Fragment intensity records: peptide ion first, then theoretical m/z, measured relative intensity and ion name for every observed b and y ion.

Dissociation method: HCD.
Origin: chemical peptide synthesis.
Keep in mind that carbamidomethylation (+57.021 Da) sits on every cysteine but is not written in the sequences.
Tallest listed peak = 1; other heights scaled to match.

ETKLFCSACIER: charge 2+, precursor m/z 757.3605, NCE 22
175.119  0.138 = y1
304.162  0.072 = y2
359.193  0.188 = b3
472.277  0.450 = b4
577.276  0.123 = y4
619.345  0.159 = b5
642.315  0.682 = y10++
648.313  0.084 = y5
692.839  0.606 = y11++
735.345  0.304 = y6
895.376  0.572 = y7
1042.444  1.000 = y8
1155.529  0.549 = y9

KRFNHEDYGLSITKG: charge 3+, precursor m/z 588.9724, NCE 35
204.134  0.931 = y2
285.203  0.052 = b2
305.182  0.423 = y3
342.190  0.697 = b5++
406.712  0.485 = b6++
418.266  0.069 = y4
464.225  0.848 = b7++
505.298  0.183 = y5
545.757  0.322 = b8++
546.315  0.069 = b4
574.268  0.975 = b9++
630.810  0.722 = b10++
674.326  1.000 = b11++
675.404  0.110 = y7
683.374  0.221 = b5
730.868  0.102 = b12++
781.392  0.073 = b13++
812.416  0.133 = b6
838.467  0.147 = y8
927.443  0.268 = b7
953.494  0.102 = y9
1147.528  0.143 = b9

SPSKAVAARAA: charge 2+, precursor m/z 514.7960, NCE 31
185.092  0.276 = b2
272.124  0.099 = b3
379.238  0.107 = y8++
400.219  0.119 = b4
459.267  0.245 = y5
471.280  0.330 = y10++
558.336  0.614 = y6
629.373  1.000 = y7
757.468  0.282 = y8
844.500  0.333 = y9

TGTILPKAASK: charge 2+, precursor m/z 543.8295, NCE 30
147.113  0.220 = y1
159.076  0.155 = b2
234.145  0.106 = y2
260.124  0.262 = b3
301.187  0.022 = y6++
305.182  0.027 = y3
357.729  0.029 = y7++
373.208  0.156 = b4
376.219  0.088 = y4
414.271  0.075 = y8++
464.795  0.176 = y9++
493.306  0.116 = y10++
601.367  1.000 = y6
714.451  0.482 = y7
827.535  0.203 = y8
853.514  0.059 = b9
928.583  0.038 = y9

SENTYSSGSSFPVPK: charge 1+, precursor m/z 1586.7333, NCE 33
217.082  0.069 = b2
244.166  1.000 = y2
331.125  0.053 = b3
432.173  0.167 = b4
440.287  0.433 = y4
587.355  0.233 = y5
595.236  0.088 = b5
674.387  0.094 = y6
682.268  0.054 = b6
761.419  0.068 = y7
769.300  0.051 = b7
818.441  0.089 = y8
905.473  0.074 = y9
992.505  0.085 = y10

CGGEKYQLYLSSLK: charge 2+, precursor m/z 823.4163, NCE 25
147.113  0.568 = y1
218.059  0.121 = b2
260.197  0.232 = y2
275.081  0.138 = b3
347.229  0.484 = y3
404.123  0.898 = b4
434.261  0.710 = y4
532.218  0.219 = b5
547.345  0.191 = y5
550.247  0.445 = b9++
606.790  0.611 = b10++
621.858  0.219 = y10++
695.282  0.201 = b6
710.408  0.423 = y6
714.890  0.193 = y12++
743.401  0.383 = y13++
936.424  0.332 = b8
951.551  0.579 = y8
1099.488  0.400 = b9
1114.614  1.000 = y9
1212.572  0.483 = b10
1242.709  0.136 = y10

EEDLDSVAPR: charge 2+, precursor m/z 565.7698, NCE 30
175.119  0.273 = y1
259.092  0.093 = b2
272.172  0.239 = y2
343.209  0.473 = y3
374.119  0.096 = b3
442.277  0.191 = y4
529.309  0.603 = y5
644.336  1.000 = y6
757.420  0.287 = y7
872.447  0.525 = y8

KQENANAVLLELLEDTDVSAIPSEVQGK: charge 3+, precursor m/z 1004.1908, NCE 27
147.113  0.006 = y1
204.134  0.041 = y2
257.161  0.004 = b2
332.193  0.070 = y3
386.203  0.005 = b3
428.220  0.006 = b8++
431.261  0.049 = y4
484.762  0.021 = b9++
541.304  0.026 = b10++
560.304  0.011 = y5
571.283  0.015 = b5
605.825  0.118 = b11++
647.336  0.017 = y6
662.367  0.081 = b12++
685.326  0.019 = b6
718.909  0.038 = b13++
744.389  1.000 = y7
756.363  0.041 = b7
783.430  0.024 = b14++
840.944  0.017 = b15++
855.432  0.120 = b8
857.473  0.169 = y8
891.468  0.048 = b16++
928.510  0.122 = y9
948.981  0.083 = b17++
968.516  0.094 = b9
998.515  0.064 = b18++
1015.542  0.239 = y10
1022.028  0.006 = y19++
1042.031  0.020 = b19++
1077.550  0.027 = b20++
1078.570  0.015 = y20++
1081.600  0.080 = b10
1114.610  0.062 = y11
1134.092  0.021 = b21++
1210.643  0.081 = b11
1229.637  0.050 = y12
1323.727  0.057 = b12
1330.685  0.026 = y13
1436.811  0.043 = b13
1445.712  0.036 = y14
1565.853  0.015 = b14
1574.754  0.021 = y15
1680.880  0.006 = b15
1687.839  0.010 = y16
1781.928  0.005 = b16
1896.955  0.004 = b17
1996.023  0.005 = b18

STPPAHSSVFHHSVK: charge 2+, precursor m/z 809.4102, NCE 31
147.113  0.024 = y1
189.087  0.017 = b2
246.181  0.014 = y2
333.213  0.092 = y3
383.193  0.012 = b4
470.272  0.079 = y4
582.799  0.028 = y10++
607.331  0.051 = y5
618.318  0.024 = y11++
666.844  0.117 = y12++
715.370  1.000 = y13++
736.357  0.016 = b14++
754.399  0.029 = y6
864.421  0.013 = b9
940.500  0.035 = y8
1011.489  0.013 = b10
1027.532  0.096 = y9
1148.548  0.020 = b11
1164.591  0.077 = y10
1235.628  0.048 = y11
1332.681  0.121 = y12
1429.734  0.039 = y13

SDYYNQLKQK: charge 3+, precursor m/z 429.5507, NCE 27
147.113  0.240 = y1
203.066  0.386 = b2
275.171  0.115 = y2
322.708  0.007 = y5++
366.130  0.045 = b3
379.730  0.185 = y6++
403.266  0.143 = y3
461.261  0.677 = y7++
516.350  0.159 = y4
542.793  1.000 = y8++
600.306  0.315 = y9++
644.409  0.123 = y5
758.452  0.429 = y6
921.515  0.134 = y7

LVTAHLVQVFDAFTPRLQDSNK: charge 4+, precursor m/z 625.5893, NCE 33
131.081  0.041 = y2++
147.113  0.339 = y1
213.160  0.646 = b2
261.156  0.203 = y2
314.207  0.069 = b3
348.188  0.322 = y3
431.761  0.203 = b8++
479.259  0.209 = y8++
522.303  0.472 = b5
529.783  0.206 = y9++
603.317  0.348 = y10++
635.388  0.293 = b6
638.836  0.768 = y11++
696.349  1.000 = y12++
705.704  0.289 = y18+++
729.383  0.088 = y19+++
734.456  0.329 = b7
763.066  0.472 = y20+++
769.884  0.823 = y13++
796.089  0.204 = y21+++
819.418  0.366 = y14++
862.515  0.518 = b8
883.447  0.231 = y15++
932.981  0.243 = y16++
957.511  0.258 = y8
961.583  0.253 = b9
1058.559  0.170 = y9
1205.627  0.082 = y10

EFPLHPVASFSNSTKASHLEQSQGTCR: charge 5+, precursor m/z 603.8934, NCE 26
175.119  0.171 = y1
247.113  0.033 = y4++
277.118  0.178 = b2
311.142  0.043 = y5++
335.150  0.049 = y2
418.688  0.054 = y7++
436.197  0.092 = y3
493.219  0.501 = y4
501.244  0.051 = y13+++
539.751  0.114 = y9++
548.279  0.067 = b15+++
563.290  0.072 = b10++
563.937  0.038 = y15+++
621.277  0.164 = y5
624.314  0.065 = b5
630.962  0.128 = y17+++
663.828  0.116 = b12++
679.985  0.169 = y18+++
708.309  0.238 = y6
708.996  0.260 = y19+++
732.675  0.459 = y20+++
751.362  0.123 = y13++
765.698  0.070 = y21+++
798.049  1.000 = y22+++
799.061  0.515 = b22+++
836.368  0.207 = y7
845.402  0.099 = y15++
945.940  0.113 = y17++
965.411  0.113 = y8

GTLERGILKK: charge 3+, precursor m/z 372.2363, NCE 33
147.113  1.000 = y1
159.076  0.338 = b2
194.650  0.016 = y3++
275.208  0.320 = y2
357.753  0.113 = y6++
388.292  0.135 = y3
422.274  0.857 = y7++
478.816  0.971 = y8++
484.798  0.044 = b9++
529.340  0.038 = y9++
557.304  0.037 = b5
558.397  0.047 = y5
614.326  0.031 = b6
727.410  0.020 = b7
840.494  0.016 = b8
843.541  0.026 = y7